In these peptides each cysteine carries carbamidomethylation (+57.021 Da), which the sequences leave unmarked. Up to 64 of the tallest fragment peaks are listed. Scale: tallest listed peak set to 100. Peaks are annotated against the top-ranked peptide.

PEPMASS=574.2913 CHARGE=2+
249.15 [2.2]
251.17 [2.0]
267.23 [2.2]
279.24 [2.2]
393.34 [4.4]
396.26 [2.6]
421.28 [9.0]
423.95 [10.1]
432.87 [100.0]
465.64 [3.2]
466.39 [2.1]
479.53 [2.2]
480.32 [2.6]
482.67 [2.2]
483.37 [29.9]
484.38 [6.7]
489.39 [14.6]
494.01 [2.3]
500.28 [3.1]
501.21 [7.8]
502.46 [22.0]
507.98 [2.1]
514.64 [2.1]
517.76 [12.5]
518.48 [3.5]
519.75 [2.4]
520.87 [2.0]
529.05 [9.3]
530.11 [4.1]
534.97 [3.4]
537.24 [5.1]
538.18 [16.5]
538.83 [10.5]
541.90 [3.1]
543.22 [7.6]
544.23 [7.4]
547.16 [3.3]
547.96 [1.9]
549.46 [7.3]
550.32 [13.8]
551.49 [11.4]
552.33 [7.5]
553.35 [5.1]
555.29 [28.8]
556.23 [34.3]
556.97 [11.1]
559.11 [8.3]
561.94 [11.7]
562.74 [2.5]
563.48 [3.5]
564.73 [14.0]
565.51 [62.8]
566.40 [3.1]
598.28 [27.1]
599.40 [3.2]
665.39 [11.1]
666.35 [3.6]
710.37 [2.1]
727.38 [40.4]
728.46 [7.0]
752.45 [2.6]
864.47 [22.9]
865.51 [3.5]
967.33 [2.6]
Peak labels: 393.34 (a4) | 396.26 (y3) | 421.28 (b4) | 423.95 (y7-H2O^2+) | 432.87 (y7^2+) | 483.37 (y4) | 484.38 (y4 isotope) | 489.39 (y8^2+) | 517.76 (y9^2+) | 550.32 (b5) | 565.51 (precursor-H2O^2+) | 598.28 (y5) | 599.40 (y5 isotope) | 665.39 (b6) | 666.35 (b6 isotope) | 710.37 (y6-NH3) | 727.38 (y6) | 728.46 (y6 isotope) | 752.45 (b7) | 864.47 (y7) | 865.51 (y7 isotope)
Best match: LGIHEDSTNR[Label:13C(6)] (very strong)
Monoisotopic mass: 1146.5725 Da | Measured neutral mass: 1146.568 Da | Order taken from the database: T8-R10

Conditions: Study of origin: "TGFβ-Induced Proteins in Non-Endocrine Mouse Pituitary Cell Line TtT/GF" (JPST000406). The sample under study is from Mus musculus. TtT/GF cells SILAC-labelled (light Arg/Lys vs 13C6 Arg/Lys); vehicle (light) mixed with TGFβ or SB431542 (heavy) samples; proteins fractionated into about 24 fractions; LC-MS/MS on LTQ Orbitrap. Conditions of this sample: strain: TtT/GF; material: cultured cells; silac mix: vehicle (light) and TGFβ (heavy); fraction: fraction 8. Protein digestion was performed with trypsin. The instrument was LTQ Orbitrap. Expect fragment mass errors of up to 0.5 m/z.